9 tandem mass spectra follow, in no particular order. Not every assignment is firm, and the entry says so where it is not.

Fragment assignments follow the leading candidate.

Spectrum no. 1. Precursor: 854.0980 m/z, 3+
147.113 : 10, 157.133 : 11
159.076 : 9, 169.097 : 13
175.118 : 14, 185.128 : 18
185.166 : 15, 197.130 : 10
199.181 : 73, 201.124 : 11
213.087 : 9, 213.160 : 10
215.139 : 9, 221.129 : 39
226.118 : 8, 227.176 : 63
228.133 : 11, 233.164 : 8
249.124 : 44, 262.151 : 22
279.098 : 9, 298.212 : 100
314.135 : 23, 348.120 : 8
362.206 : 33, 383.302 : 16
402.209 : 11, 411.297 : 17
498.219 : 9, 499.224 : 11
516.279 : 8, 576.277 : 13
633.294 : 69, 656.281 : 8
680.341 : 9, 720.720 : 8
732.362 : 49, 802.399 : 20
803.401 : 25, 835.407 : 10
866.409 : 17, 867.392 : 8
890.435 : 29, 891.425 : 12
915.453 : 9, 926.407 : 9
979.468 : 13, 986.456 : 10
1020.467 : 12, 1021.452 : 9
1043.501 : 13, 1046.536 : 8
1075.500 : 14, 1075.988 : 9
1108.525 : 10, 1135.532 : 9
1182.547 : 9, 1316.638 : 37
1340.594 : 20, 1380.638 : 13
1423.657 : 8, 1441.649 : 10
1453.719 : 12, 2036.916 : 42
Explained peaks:
175.118	y1 +R
262.151	y2 +S
680.341	y6
866.409	y8 +GE
979.468	y9 +L
1380.638	y13
2036.916	y19
1075.500	y20^2 +L
227.176	b2 +LI
298.212	b3 +A
411.297	b4 +L
1453.719	b14
402.209	y4-64
1316.638	y13-64
1043.501	y20-64^2
199.181	a2
383.302	a4
Suggested sequence: LIALLAN(deam)GEFHSGEQLGETLGM(ox)SR (60%) or LIALLANGEFHSGEQ(deam)LGETLGM(ox)SR (15%)
Too few site-determining ions to place the modification firmly.

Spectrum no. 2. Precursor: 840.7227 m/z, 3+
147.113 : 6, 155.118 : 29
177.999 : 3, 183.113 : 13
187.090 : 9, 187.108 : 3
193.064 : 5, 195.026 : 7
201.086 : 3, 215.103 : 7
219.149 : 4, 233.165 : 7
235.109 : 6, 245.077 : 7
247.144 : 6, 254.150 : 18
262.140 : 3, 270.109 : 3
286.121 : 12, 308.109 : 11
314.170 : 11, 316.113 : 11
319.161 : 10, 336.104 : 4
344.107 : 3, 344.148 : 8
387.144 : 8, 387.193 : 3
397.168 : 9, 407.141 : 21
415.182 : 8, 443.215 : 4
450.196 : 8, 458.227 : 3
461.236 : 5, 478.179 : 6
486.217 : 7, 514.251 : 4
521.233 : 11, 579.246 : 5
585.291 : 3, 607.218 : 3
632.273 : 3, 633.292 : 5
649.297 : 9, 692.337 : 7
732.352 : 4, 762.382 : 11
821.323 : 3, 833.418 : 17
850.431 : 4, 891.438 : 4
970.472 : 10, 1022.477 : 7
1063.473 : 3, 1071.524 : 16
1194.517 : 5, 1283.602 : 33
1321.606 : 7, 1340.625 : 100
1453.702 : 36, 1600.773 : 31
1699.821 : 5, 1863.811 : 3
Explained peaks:
147.113	y1 +K
262.140	y2 +D
319.161	y3 +G
450.196	y4 +M
521.233	y5 +A
649.297	y6 +Q
762.382	y7 +I
833.418	y8 +A
970.472	y9 +H
1071.524	y10 +T
1283.602	y12 +PD
1340.625	y13 +G
1453.702	y14 +I
1600.773	y15 +F
1699.821	y16 +V
850.431	y16^2
336.104	b2 +C(cys)L
407.141	b3 +A
478.179	b4 +A
607.218	b5 +E
821.323	b7 +DV
632.273	y6-17
633.292	y12-18^2
891.438	y17-17^2
195.026	a1
308.109	a2
187.108	int(DV-28)
201.086	int(AE)
215.103	int(DV)
219.149	int(VF-28)
245.077	int(ED)
247.144	int(VF)
270.109	int(GPD)
314.170	int(DVV)
316.113	int(AED)
344.148	int(EDV)
415.182	int(AEDV)
443.215	int(EDVV)
461.236	int(DVVF)
Suggested sequence: C(cys)LAAEDVVFIGPDTHAIQAMGDK (85%)
Monoisotopic mass: 2519.1495 Da
Mass error: -1.3 ppm
Share of listed intensity explained: 71%
Backbone bonds with an ion: 19 of 22
Order taken from the database: C1-L2, D6-V7, P12-D13

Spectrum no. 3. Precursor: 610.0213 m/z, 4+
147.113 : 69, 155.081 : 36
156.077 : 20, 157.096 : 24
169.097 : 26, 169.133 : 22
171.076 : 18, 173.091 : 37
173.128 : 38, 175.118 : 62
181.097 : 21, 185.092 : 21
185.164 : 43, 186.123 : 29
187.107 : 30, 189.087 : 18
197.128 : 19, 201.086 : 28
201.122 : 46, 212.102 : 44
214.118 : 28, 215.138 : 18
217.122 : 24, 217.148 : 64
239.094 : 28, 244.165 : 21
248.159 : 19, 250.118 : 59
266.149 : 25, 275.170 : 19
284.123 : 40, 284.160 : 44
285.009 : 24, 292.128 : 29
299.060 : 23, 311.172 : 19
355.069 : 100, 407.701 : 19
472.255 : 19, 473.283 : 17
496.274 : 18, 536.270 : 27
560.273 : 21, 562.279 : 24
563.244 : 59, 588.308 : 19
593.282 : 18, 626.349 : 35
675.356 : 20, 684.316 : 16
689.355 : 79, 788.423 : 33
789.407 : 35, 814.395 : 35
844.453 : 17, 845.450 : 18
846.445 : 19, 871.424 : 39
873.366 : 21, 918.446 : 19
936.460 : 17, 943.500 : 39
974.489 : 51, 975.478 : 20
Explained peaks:
147.113	y1 +K
275.170	y3 +GA
292.128	b2 +YQ
563.244	b5 +EAA
201.122	y2-17
Suggested sequence: YQEAAPNVANNTGPHAASC(cys)FGAK (30%)

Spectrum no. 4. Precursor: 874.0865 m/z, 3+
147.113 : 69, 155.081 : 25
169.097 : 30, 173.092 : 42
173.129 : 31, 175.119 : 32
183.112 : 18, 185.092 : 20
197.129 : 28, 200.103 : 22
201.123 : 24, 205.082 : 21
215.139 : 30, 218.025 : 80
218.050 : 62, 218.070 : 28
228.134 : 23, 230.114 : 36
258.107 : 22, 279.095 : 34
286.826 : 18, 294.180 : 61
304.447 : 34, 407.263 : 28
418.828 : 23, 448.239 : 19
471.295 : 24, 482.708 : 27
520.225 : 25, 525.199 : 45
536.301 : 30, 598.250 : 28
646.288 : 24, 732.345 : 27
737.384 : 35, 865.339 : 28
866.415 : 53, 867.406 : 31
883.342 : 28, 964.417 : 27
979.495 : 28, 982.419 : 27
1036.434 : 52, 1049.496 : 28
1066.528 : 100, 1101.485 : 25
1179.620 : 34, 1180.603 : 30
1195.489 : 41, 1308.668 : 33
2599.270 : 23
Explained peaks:
147.113	y1 +K
294.180	y2 +F
407.263	y3 +L
536.301	y4 +E
737.384	y6 +NS
866.415	y7 +E
979.495	y8 +L
1066.528	y9 +S
1179.620	y10 +I
1308.668	y11 +E
525.199	b5
883.342	b9
982.419	b10 +V
520.225	b11^2 +G
1049.496	y9-17
865.339	b9-18
964.417	b10-18
482.708	b10-18^2
1195.489	b13-18
598.250	b13-18^2
173.129	int(IS-28)
183.112	int(IS-18)
185.092	int(PS)
201.123	int(IS)
Suggested sequence: N(deam)GNHTPSSSVGSSVEISLENSELFK (90%) or NGN(deam)HTPSSSVGSSVEISLENSELFK (5%)
Too few site-determining ions to place the modification firmly.
Monoisotopic mass: 2619.2300 Da
Mass error: +2.9 ppm
Share of listed intensity explained: 51%
Backbone bonds with an ion: 14 of 24
Order taken from the database: N1-T5, P6-S9, S12-V14, N20-S21

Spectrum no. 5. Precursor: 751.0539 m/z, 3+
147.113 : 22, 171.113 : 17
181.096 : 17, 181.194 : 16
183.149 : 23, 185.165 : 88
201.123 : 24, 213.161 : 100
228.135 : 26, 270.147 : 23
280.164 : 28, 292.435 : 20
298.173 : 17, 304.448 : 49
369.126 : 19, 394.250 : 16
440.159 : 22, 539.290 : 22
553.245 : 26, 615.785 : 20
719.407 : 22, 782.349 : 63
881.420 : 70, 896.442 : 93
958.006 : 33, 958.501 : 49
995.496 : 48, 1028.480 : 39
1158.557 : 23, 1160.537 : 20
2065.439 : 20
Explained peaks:
147.113	y1 +K
369.126	y2 +C(cys)
440.159	y3 +A
553.245	y4 +L
782.349	y6 +TQ
881.420	y7 +V
1028.480	y8 +F
213.161	b2 +IV
185.165	a2
171.113	int(VA)
201.123	int(TV)
228.135	int(IN)
280.164	int(PTV-18)
298.173	int(PTV)
Suggested sequence: IVAPTVSQINAEFVTQLAC(cys)K (40%)

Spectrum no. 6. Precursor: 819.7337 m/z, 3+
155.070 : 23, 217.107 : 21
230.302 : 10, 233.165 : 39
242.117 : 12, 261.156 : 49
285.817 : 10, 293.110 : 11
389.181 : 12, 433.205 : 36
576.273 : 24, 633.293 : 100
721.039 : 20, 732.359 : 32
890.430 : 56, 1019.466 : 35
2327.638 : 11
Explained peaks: none made
Suggested sequence: no reliable match

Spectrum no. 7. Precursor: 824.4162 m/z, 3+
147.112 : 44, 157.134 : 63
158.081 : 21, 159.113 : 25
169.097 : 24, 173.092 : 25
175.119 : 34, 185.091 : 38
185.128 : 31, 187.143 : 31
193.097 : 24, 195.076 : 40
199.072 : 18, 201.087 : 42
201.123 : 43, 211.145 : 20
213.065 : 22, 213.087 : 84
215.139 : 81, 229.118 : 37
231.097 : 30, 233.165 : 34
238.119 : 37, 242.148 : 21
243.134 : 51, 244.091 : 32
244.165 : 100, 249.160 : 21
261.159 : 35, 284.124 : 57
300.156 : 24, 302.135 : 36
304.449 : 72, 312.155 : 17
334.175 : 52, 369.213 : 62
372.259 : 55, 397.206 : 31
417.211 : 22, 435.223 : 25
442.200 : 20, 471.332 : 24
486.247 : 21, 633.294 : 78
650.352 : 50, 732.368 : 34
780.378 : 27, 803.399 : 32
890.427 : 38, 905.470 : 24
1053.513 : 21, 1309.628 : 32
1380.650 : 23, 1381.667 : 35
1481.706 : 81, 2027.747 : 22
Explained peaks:
147.112	y1 +K
244.165	y2 +P
372.259	y3 +K
471.332	y4 +V
905.470	y7 +DEW(kyn)
1309.628	y10 +EQF
231.097	b2 +ET
302.135	b3 +A
732.368	y12-18^2
213.087	b2-18
284.124	b3-18
397.206	b4-18
300.156	int(ELG)
334.175	int(LGY)
435.223	int(GYLT)
Suggested sequence: ETAIELGYLTAEQFDEW(kyn)VKPK (40%)

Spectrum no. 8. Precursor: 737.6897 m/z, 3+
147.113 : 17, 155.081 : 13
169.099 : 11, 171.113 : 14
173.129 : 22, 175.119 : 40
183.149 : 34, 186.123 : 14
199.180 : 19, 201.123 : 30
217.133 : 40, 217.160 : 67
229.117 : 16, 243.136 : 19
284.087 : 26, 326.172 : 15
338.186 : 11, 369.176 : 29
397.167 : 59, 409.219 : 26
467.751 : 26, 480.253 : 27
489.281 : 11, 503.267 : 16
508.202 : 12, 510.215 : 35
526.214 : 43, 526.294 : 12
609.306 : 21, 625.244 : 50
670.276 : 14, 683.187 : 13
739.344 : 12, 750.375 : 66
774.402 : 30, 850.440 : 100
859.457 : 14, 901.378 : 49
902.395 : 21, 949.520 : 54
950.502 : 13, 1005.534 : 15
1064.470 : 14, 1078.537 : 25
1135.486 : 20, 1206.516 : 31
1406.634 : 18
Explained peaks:
175.119	y1 +R
510.215	y3 +C(cys)I
625.244	y4 +D
901.378	y6 +YI
1064.470	y7 +Y
1135.486	y8 +A
1206.516	y9 +A
1406.634	y11 +SL
1005.534	b10
503.267	b10^2
326.172	int(PLD)
409.219	int(HSLA)
Suggested sequence: AAPLDSIHSLAAYYIDC(cys)IR (40%)

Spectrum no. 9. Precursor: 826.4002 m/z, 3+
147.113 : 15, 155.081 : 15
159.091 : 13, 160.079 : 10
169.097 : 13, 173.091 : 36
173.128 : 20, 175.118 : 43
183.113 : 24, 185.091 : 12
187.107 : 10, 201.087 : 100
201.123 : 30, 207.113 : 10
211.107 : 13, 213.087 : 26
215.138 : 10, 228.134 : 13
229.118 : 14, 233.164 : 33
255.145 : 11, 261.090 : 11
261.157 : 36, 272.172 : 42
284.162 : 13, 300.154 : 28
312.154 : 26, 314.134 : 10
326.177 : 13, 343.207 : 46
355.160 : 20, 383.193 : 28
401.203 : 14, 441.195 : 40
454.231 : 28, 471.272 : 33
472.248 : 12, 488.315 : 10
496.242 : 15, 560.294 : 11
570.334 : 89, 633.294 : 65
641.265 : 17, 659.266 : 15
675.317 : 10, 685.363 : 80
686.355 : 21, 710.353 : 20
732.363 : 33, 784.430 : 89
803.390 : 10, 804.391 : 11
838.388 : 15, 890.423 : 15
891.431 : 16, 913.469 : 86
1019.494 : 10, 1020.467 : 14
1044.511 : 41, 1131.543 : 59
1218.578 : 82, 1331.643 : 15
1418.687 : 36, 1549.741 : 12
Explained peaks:
175.118	y1 +R
272.172	y2 +P
343.207	y3 +A
471.272	y4 +Q
570.334	y5 +V
685.363	y6 +D
784.430	y7 +V
913.469	y8 +E
1044.511	y9 +M
1131.543	y10 +S
1218.578	y11 +S
1331.643	y12 +L
1418.687	y13 +S
201.087	b2 +AE
300.154	b3 +V
401.203	b4 +T
255.145	y2-17
326.177	y3-17
383.193	b4-18
454.231	b5-18
838.388	b16-17^2
173.091	a2
169.097	int(AP)
173.128	int(VT-28)
183.113	int(VT-18)
185.091	int(PD-28)
201.123	int(VT)
211.107	int(EV-18)
213.087	int(PD)
228.134	int(VQ)
229.118	int(EV)
261.090	int(ME)
312.154	int(PDV)
Suggested sequence: AEVTAPDVKM(ox)SLSSMEVDVQAPR via the M+1 peak (90%)
Monoisotopic mass: 2475.1985 Da
Share of listed intensity explained: 69%
Backbone bonds with an ion: 16 of 22
Order taken from the database: A1-E2, A5-M10

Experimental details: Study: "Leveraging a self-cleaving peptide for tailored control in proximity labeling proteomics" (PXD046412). Source organism: Homo sapiens. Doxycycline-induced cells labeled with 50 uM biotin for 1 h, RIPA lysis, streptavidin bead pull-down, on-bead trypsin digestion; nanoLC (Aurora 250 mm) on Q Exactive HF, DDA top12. Protein cleavage by trypsin. Tandem mass spectra were obtained on Q Exactive HF. Fragment peaks have been charge-reduced to 1+ wherever their charge could be determined.